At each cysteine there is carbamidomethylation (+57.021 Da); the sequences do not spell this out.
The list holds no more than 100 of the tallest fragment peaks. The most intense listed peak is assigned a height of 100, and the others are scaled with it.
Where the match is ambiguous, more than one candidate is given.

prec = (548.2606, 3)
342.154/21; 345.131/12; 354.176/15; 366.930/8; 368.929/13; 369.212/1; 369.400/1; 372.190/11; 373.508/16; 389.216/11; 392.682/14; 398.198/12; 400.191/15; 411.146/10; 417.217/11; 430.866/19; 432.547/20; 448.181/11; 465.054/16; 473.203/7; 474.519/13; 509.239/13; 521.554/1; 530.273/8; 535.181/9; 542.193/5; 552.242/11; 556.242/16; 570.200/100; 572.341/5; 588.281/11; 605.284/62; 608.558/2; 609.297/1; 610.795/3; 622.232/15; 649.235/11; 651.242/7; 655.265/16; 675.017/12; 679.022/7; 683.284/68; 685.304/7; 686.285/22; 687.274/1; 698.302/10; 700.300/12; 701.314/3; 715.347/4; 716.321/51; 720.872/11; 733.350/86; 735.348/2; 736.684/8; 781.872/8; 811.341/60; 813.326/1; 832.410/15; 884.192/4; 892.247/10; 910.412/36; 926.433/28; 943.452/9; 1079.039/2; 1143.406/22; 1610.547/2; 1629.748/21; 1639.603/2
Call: MHDGEIQVQSEQNK, probability 90%
Elemental formula: C66H107N21O26S
Calculated mass: 1641.7417 Da
Matched intensity: 41%
Cleavages seen: 5 of 13
Neutral mass: 1641.760 Da
Labelled peaks: 372.190 is y3-17; 389.216 is y3; 473.203 is int(QSEQ); 570.200 is b5; 683.284 is b6; 716.321 is y6-17; 733.350 is y6; 811.341 is b7; 910.412 is b8; 943.452 is y8-17

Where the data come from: Biological source: Flavobacterium johnsoniae. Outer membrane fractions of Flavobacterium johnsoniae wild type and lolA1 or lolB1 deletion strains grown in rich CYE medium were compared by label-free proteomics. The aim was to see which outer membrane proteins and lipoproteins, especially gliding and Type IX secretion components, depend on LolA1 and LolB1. Proteins were proteolysed with trypsin. Data were collected on timsTOF Pro.